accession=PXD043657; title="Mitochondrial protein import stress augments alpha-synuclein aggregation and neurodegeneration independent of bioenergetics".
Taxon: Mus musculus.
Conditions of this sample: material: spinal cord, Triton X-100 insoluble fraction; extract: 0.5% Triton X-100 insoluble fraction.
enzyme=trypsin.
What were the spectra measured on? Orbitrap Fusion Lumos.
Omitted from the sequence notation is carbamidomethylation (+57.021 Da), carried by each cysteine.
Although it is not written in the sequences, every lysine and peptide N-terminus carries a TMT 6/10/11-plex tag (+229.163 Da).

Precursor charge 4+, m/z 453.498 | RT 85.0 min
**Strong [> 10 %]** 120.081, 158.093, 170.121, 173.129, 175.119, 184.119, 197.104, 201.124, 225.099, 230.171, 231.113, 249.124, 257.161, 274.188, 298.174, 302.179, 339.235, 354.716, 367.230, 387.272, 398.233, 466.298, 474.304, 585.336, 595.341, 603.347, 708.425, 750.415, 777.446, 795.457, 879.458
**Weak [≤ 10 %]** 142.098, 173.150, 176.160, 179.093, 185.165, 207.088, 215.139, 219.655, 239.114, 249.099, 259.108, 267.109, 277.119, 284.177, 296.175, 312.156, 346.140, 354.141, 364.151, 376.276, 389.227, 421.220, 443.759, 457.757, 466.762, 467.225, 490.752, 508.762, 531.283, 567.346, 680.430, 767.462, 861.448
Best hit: HVELSHEFESLVR, probability 99%
Modifications: only the fixed ones | Matched intensity: 87% | Taxon: Mus musculus | Measured neutral mass: 1809.963 Da | Order not fixed by the main ion series: none
Ion assignments: {"imm(F)": 120.081, "y1-NH3": 158.093, "internal-LS-CO": 173.129, "y1": 175.119, "b1^2": 184.119, "internal-SH-CO": 197.104, "internal-LS": 201.124, "internal-SH-H2O": 207.088, "internal-SH": 225.099, "cleaved tag": 230.171, "internal-HE-CO": 239.114, "internal-HE-H2O": 249.099, "internal-EF-CO": 249.124, "y2-NH3": 257.161, "internal-EF-H2O": 259.108, "internal-HE": 267.109, "y2": 274.188, "internal-EF": 277.119, "b3^2": 298.174, "y5^2": 302.179, "a1": 339.235, "internal-FES-H2O": 346.140, "internal-SHE": 354.141, "b4^2": 354.716, "internal-FES": 364.151, "b1": 367.230, "y3": 387.272, "b5-H2O^2": 389.227, "b5^2": 398.233, "b6-H2O^2": 457.757, "b2": 466.298, "b6^2": 466.762, "internal-ELSH": 467.225, "y4": 474.304, "y8^2": 508.762, "b7^2": 531.283, "a3": 567.346, "y5-H2O": 585.336, "b3": 595.341, "y5": 603.347, "a4": 680.430, "b4": 708.425, "y6": 750.415, "a5": 767.462, "b5-H2O": 777.446, "b5": 795.457, "y7-H2O": 861.448, "y7": 879.458}